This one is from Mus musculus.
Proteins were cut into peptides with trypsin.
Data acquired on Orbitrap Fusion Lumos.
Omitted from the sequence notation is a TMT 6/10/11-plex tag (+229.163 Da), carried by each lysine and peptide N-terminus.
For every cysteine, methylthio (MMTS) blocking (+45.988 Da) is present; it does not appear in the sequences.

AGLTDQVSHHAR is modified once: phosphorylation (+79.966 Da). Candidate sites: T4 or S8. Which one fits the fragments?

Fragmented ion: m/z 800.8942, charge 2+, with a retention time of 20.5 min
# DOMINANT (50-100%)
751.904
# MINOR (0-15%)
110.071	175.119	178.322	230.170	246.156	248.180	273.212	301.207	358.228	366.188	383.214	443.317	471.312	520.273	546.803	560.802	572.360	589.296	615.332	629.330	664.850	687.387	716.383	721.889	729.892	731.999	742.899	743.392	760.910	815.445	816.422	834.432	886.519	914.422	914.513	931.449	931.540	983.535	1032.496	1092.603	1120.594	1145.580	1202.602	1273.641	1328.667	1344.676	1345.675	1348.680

S8 carries the modification: AGLTDQVS(ph)HHAR. ion(s): b5 at 687.387, b6 at 815.445 and b7 at 914.513 | fits: S8 | does not fit: T4.

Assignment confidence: 99%
Ion assignments:
175.119 y1
246.156 y2
383.214 y3
520.273 y4
301.207 b1
358.228 b2
471.312 b3
572.360 b4
687.387 b5
815.445 b6
914.513 b7
366.188 y3-NH3
589.296 y5-H3PO4
816.422 y7-H3PO4
931.449 y8-H3PO4
1032.496 y9-H3PO4
1145.580 y10-H3PO4
1202.602 y11-H3PO4
983.535 b8-H3PO4
1120.594 b9-H3PO4
560.802 b9-H3PO4++
629.330 b10-H3PO4++
664.850 b11-H3PO4++
273.212 a1
443.317 a3
886.519 a7
751.904 p-H3PO4++
110.071 H immonium
230.170 whole tag